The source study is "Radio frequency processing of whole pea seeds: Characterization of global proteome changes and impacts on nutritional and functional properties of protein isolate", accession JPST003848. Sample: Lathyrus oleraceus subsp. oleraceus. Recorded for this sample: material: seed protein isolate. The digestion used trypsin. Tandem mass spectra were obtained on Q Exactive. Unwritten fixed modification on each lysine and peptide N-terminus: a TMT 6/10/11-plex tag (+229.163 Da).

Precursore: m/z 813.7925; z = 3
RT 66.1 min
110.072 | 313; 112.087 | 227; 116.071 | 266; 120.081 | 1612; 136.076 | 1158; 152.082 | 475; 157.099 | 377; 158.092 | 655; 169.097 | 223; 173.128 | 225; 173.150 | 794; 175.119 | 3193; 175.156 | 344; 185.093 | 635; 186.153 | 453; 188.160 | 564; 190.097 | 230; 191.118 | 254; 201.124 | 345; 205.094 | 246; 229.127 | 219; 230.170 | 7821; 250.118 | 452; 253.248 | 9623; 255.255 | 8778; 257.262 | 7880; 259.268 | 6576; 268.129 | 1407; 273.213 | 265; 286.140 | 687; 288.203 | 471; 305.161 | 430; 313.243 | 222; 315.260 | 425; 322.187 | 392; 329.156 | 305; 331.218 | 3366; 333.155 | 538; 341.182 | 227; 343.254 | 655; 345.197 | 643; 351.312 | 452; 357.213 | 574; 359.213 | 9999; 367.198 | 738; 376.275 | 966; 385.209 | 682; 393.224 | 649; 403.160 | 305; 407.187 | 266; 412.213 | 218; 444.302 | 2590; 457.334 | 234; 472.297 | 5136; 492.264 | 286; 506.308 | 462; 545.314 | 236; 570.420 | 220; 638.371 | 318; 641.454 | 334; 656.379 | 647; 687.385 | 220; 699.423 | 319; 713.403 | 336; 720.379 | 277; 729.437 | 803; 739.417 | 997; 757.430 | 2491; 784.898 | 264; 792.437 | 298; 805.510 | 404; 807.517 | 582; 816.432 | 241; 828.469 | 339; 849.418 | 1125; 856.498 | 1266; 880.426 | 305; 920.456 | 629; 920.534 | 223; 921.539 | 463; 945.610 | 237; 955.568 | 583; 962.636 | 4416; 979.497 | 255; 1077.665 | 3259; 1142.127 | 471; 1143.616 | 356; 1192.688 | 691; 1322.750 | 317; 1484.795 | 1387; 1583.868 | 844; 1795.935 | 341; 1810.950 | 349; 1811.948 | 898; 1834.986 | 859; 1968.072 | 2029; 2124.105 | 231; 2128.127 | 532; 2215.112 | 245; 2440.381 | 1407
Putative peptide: EIPSTVVYEDDKVLAFR [0.99]
Formula: C106[13C]8H181N23[15N]2O33
Monoisotopic mass: 2438.3463 Da
Precursor error: +3.8 ppm
Matched intensity: 53%
Backbone bonds with an ion: 14 of 16
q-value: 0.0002
Observed mass: 2438.356 Da
Residues the ladder does not order: P3-S4, Y8-E9
Ion assignments: 175.119 is y1 | 322.187 is y2 | 393.224 is y3 | 506.308 is y4 | 962.636 is y6 | 1077.665 is y7 | 1192.688 is y8 | 1484.795 is y10 | 1583.868 is y11 | 792.437 is y11++ | 1968.072 is y15 | 359.213 is b1 | 472.297 is b2 | 656.379 is b4 | 757.430 is b5 | 856.498 is b6 | 955.568 is b7 | 1834.986 is b12 | 158.092 is y1-NH3 | 305.161 is y2-NH3 | 945.610 is y6-NH3 | 638.371 is b4-H2O | 739.417 is b5-H2O | 331.218 is a1 | 444.302 is a2 | 729.437 is a5 | 173.128 is int(TV-CO) | 185.093 is int(PS) | 201.124 is int(TV) | 268.129 is int(PST-H2O) | 286.140 is int(PST) | 385.209 is int(PSTV) | 457.334 is int(KV) | 570.420 is int(KVL) | 641.454 is int(KVLA) | 687.385 is int(DDKV) | 112.087 is Imm-R-NH3 | 120.081 is Imm-F | 136.076 is Imm-Y | 230.170 is tag ion